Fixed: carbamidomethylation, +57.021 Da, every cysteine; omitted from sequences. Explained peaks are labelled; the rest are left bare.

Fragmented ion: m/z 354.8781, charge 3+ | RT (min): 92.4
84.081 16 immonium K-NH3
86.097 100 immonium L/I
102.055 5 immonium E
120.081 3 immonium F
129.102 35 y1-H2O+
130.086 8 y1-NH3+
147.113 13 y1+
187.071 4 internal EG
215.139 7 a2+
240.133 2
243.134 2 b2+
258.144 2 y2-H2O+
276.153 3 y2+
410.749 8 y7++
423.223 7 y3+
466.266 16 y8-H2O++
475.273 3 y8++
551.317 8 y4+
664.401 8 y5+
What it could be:
* IEGVIKFEK | 99%
Modifications: none | Molecular formula: C50H83N11O14 | Calculated monoisotopic mass: 1061.6121 Da | Precursor mass error: +0.4 ppm | Cleavages seen: 7 of 8 | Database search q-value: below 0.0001 | Species: Pseudomonas putida | Residues whose order the peaks leave open: G3-V4

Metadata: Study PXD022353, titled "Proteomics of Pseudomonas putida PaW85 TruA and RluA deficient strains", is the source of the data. Organism of origin: Pseudomonas putida KT2440. Experimental condition: strain: PaW85 (KT2440 isogenic); material: whole cells; genotype: wild type; medium: M9 glucose + casamino acids; time: mid-log phase. Proteolysis: trypsin. What were the spectra measured on? LTQ Orbitrap XL.